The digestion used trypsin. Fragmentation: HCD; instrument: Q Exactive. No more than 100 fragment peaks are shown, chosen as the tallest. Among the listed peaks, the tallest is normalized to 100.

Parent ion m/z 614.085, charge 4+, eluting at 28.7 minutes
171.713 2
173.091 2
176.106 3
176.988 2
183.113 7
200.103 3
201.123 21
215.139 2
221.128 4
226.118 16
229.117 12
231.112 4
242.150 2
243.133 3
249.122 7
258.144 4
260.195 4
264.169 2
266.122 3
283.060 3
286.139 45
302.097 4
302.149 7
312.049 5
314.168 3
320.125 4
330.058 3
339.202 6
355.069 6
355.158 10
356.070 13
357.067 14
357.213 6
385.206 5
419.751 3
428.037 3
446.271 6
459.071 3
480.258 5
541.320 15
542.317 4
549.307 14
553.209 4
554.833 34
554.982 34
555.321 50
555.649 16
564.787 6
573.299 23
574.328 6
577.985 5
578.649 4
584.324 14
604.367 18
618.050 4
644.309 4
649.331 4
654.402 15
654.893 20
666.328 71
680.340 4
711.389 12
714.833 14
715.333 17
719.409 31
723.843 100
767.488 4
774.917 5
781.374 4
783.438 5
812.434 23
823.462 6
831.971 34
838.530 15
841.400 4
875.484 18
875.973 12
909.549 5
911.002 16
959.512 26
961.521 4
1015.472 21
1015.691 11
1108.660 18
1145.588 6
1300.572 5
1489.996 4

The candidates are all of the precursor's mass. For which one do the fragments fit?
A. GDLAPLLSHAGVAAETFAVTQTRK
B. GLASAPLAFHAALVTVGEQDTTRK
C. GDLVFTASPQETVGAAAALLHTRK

GDLVFTASPQETVGAAAALLHTRK, option C. Ion types: b and y; matched: 3 for A, 1 for B and 18 for C.

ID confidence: very high, 99%
Annotation:
200.103  int(GAA)
258.144  a(3)
286.139  b(3)
355.158  int(PQE)
357.213  a(4)
385.206  b(4)
541.320  y(4)
554.833  y(11)^2
554.982  y(16)^3
555.321  y(16)^3 isotope
604.367  y(12)^2
654.402  y(5)
654.893  y(13)^2
719.409  y(14)^2
767.488  y(6)
774.917  y(15)-NH3^2
783.438  y(15)^2
823.462  y(16)-NH3^2
831.971  y(16)^2
838.530  y(7)
875.484  y(17)^2
909.549  y(8)
911.002  y(18)^2
961.521  y(19)^2
1108.660  y(11)
1145.588  b(23)-NH3^2